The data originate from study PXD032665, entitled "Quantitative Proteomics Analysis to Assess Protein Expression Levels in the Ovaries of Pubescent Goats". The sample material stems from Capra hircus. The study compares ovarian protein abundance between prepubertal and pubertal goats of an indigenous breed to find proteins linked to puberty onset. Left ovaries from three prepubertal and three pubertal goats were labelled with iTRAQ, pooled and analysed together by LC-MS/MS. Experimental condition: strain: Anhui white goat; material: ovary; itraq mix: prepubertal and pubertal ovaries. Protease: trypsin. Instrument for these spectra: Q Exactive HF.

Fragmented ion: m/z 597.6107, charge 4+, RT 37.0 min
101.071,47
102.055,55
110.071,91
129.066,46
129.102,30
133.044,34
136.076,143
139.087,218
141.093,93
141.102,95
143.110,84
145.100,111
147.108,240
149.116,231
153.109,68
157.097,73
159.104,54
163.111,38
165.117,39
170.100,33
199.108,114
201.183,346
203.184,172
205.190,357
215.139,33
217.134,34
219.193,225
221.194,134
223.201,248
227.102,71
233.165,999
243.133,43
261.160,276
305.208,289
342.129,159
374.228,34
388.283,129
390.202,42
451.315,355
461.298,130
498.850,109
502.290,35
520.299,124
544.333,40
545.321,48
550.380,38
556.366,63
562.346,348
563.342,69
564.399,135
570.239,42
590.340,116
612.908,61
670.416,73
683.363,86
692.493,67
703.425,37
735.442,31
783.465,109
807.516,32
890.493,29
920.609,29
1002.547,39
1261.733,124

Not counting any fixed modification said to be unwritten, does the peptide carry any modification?
Yes, the peptide has an iTRAQ 8-plex tag on K4, an iTRAQ 8-plex tag on K10 and an iTRAQ 8-plex tag on K12.

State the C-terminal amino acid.
Lysine (K)

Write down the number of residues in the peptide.
12 residues long.

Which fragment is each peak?
102.055 is immonium E, 233.165 is a2, 261.160 is b2, 305.208 is intact tag, 342.129 is internal PED, 390.202 is b3, 451.315 is y1, 498.850 is y3++, 556.366 is y4++, 564.399 is y2, 570.239 is internal PEDLD, 612.908 is y5++, 670.416 is y6++, 783.465 is y8++

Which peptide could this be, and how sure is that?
{"FIEK[+304.2054]PEDLDK[+304.2054]LK[+304.2054]": "99%"}

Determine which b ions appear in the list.
b2 and b3.

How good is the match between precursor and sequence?
Theory gives m/z 597.6133; the error is then -4.3 ppm.

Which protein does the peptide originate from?
glutathione transferase (A0A8C2QXY1), residues 34 to 45 (other genes whose proteins hold it: 3).

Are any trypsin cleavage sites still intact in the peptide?
1 altogether: after K10.